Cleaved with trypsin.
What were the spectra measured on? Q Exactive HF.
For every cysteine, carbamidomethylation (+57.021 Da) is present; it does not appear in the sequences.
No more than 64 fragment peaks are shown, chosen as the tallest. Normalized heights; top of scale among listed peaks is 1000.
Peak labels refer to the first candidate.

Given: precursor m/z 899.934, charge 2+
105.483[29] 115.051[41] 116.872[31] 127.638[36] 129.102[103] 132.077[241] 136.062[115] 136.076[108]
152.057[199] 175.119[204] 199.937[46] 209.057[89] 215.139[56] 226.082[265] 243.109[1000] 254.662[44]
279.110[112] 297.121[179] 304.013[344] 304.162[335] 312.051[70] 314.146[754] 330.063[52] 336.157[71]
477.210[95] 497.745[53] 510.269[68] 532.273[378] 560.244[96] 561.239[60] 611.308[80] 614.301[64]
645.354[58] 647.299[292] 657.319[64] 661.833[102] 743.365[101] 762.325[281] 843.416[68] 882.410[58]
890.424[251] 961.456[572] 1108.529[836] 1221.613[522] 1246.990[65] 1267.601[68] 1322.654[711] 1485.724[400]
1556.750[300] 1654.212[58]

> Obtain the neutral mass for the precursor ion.
1797.853 Da = 2 × (m/z − 1.00728).

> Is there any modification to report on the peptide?
Negative.

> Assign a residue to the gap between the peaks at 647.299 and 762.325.
Here the gap is 115.026, a match for aspartate (D) with its residue mass of 115.027.

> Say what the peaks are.
243.109  b2
1108.529  y9
314.146  b3
1322.654  y11
961.456  y8
1221.613  y10
1485.724  y12
532.273  y4
304.162  y2
1556.750  y13
647.299  y5
762.325  y6
226.082  b2-NH3
890.424  y7
175.119  y1
297.121  b3-NH3
136.076  imm(Y)
661.833  y11^2+
743.365  y12^2+
560.244  b5-H2O
477.210  b4
611.308  y10^2+
336.157  internal AYT
510.269  b9-H2O^2+
1267.601  b11
215.139  internal TL

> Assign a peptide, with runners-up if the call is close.
NQAYTLFAKDDVEER
Probability correct: 99%

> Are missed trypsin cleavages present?
missed=1; after K9.

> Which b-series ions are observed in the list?
b2, b3, b4 and b11.